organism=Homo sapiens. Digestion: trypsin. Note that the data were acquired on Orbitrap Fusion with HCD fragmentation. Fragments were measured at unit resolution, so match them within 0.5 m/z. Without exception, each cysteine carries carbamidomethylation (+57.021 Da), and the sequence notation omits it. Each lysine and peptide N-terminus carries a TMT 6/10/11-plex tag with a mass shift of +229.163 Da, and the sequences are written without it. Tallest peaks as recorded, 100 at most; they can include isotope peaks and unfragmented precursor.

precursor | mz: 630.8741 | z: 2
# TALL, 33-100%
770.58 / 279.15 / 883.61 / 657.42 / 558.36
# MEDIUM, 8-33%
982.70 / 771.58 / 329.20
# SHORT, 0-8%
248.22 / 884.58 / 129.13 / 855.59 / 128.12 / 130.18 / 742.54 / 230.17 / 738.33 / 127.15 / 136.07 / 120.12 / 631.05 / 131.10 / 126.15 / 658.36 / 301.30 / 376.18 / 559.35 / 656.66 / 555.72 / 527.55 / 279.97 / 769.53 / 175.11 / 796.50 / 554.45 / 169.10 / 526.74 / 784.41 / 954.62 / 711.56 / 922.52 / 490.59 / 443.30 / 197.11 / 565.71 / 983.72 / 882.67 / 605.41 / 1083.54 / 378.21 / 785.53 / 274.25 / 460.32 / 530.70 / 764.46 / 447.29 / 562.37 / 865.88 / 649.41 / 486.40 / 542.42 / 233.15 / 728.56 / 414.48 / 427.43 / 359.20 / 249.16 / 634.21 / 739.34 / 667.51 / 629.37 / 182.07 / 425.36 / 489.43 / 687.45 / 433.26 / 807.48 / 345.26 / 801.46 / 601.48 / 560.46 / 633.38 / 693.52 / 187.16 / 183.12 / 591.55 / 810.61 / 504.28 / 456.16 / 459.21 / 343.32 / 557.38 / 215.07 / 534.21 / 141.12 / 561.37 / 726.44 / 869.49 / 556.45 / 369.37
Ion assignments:
136.07 Y immonium
279.15 y2+
301.30 a1+
329.20 b1+
378.21 y3+
443.30 b2+
558.36 b3+
559.35 b3+ iso1
657.42 b4+
658.36 b4+ iso1
742.54 a5+
770.58 b5+
771.58 b5+ iso1
855.59 a6+
883.61 b6+
884.58 b6+ iso1
954.62 a7+
982.70 b7+
983.72 b7+ iso1
Candidates, best first:
1. VNDVLIVPY, 99%
Mods: only the fixed ones; Bonds covered: 7 of 8; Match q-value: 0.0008; Organism: Homo sapiens; Precursor neutral mass: 1259.734 Da